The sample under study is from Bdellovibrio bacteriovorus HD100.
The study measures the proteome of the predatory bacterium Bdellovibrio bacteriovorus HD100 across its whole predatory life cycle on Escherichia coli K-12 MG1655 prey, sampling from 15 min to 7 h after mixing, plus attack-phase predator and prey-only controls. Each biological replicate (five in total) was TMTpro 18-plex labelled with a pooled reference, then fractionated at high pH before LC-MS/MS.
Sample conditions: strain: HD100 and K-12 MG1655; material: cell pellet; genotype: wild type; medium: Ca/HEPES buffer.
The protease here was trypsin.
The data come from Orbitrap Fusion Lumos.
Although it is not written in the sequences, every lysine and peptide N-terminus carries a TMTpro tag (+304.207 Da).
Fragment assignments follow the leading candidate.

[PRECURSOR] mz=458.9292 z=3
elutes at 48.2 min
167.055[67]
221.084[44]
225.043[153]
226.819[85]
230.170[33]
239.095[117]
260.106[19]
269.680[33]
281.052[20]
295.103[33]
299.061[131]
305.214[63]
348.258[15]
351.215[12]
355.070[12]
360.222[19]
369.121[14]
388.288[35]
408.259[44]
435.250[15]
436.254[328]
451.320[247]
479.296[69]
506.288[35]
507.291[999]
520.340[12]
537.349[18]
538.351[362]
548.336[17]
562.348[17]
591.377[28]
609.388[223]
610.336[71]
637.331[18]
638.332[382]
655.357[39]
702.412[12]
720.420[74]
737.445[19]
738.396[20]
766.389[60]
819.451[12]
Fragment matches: b(2) (507.29); b(3) (638.33); y(2) (538.35); b(1) (436.25); y(1) (451.32); y(3) (609.39); y(4)-NH3 (720.42); a(3) (610.34); a(2) (479.30); cleaved tag (305.21); b(4) (766.39); a(1) (408.26); y(2)++ (269.68); y(3)-H2O (591.38); a(4) (738.40); y(4)-H2O++ (360.22); y(4) (737.45); int MQ (260.11); y(2)-H2O (520.34)
Peptide call: MAMQASK
Est. probability: 99%
Lower-ranked matches: none in contention
Chemical formula: C46[13C]14H105N11[15N]4O16S2; Theoretical neutral mass: 1373.7656 Da; Error: +0.1 ppm; Bonds covered: 6 of 6; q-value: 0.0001; From protein: RNA signal recognition particle (ybaA, Q6MH99); Protein positions: 23-29; Species: Bdellovibrio bacteriovorus; Residues the ladder does not order: none